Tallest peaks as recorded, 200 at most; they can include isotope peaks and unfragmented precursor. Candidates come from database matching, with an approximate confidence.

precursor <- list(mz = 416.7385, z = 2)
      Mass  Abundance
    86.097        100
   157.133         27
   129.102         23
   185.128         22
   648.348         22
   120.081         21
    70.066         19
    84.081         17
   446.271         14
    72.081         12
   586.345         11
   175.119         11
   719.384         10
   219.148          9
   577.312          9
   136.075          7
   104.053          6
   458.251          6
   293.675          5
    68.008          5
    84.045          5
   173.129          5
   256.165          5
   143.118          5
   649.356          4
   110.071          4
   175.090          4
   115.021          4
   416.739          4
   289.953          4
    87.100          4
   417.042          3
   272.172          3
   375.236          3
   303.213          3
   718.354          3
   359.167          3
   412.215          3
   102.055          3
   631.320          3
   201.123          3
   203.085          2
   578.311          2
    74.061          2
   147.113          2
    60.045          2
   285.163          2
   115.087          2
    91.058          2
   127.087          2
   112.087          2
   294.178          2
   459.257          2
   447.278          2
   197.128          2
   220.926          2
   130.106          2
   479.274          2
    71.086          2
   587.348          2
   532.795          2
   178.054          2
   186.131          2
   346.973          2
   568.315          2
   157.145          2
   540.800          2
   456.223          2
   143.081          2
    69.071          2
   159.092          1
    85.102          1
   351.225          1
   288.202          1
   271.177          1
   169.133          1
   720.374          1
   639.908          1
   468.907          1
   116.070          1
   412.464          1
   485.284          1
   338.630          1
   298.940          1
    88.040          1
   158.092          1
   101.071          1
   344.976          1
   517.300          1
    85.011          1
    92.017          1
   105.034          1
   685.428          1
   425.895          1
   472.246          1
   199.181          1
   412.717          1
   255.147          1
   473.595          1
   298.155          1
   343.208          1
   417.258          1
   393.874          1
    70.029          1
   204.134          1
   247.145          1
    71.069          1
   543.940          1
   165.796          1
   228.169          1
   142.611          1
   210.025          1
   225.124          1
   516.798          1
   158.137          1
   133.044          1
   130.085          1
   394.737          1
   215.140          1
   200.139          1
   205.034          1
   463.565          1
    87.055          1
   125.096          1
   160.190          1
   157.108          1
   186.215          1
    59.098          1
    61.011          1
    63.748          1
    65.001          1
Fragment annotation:
60.045  imm(S)
86.097  imm(L/I)
87.100  imm(L/I) isotope
104.053  imm(M)
112.087  imm(R-NH3)
115.087  int. AA-CO
143.081  int. AA
157.108  y1-H2O+
157.133  a2+
158.092  y1-NH3+
158.137  a2+ isotope
173.129  int. SI-CO
175.090  int. AM-CO
175.119  y1+
185.128  b2+
186.131  b2+ isotope
201.123  int. SI
203.085  int. AM
228.169  a3+
256.165  b3+
271.177  y2-NH3+
288.202  y2+
375.236  y3+
416.739  prec++
446.271  y4+
447.278  y4+ isotope
577.312  y5+
578.311  y5+ isotope
631.320  y6-NH3+
648.348  y6+
649.356  y6+ isotope
719.384  y7+
Candidate sequences:
  LAAMASIR (high)
Calculated mass: 831.4637 Da | Mass error: -1.5 ppm | Share of listed intensity explained: 50% | Bond coverage: 7 of 7 | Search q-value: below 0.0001 | Protein: Large ribosomal subunit protein uL13m (MRPL13, Q9BYD1) | Protein positions: 31-38 | Taxon: Homo sapiens | Measured neutral mass: 831.462 Da

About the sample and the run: Species listed for the study: Homo sapiens and Mus musculus. Proteolytic enzyme: trypsin. The mass spectrometer used for acquisition was Q Exactive.